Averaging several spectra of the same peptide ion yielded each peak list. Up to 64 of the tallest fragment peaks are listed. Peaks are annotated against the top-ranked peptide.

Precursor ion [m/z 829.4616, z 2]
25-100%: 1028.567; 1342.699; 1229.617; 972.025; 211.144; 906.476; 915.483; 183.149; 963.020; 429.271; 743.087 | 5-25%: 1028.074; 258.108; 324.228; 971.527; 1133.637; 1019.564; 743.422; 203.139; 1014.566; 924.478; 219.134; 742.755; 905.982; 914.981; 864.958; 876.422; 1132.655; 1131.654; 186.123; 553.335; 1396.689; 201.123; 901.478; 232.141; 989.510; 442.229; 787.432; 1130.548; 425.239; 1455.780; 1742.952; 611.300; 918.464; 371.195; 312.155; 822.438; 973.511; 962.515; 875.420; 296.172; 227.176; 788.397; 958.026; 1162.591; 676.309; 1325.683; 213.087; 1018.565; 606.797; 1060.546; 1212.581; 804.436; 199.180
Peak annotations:
203.139 y2
258.108 b3
312.155 int(PDV)
371.195 b4
425.239 int(PDVI)
442.229 b5
606.797 b12-NH3++
918.464 b9
1130.548 b11
1212.581 b12-NH3
1229.617 b12
1325.683 b13-NH3
1342.699 b13
1455.780 b14
Sequence: GAELANSFKPDVIIAL
How sure: very strong, 99%
PTMs: none
Molecular formula: C76H124N18O23
Theoretical neutral mass: 1656.9087 Da
Share of listed intensity explained: 23%
Bonds covered: 8 of 15
Residues the ladder does not order: G1-E3, N6-K9, P10-D11, A15-L16

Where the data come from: Source species: Escherichia coli. Dissociation method: HCD.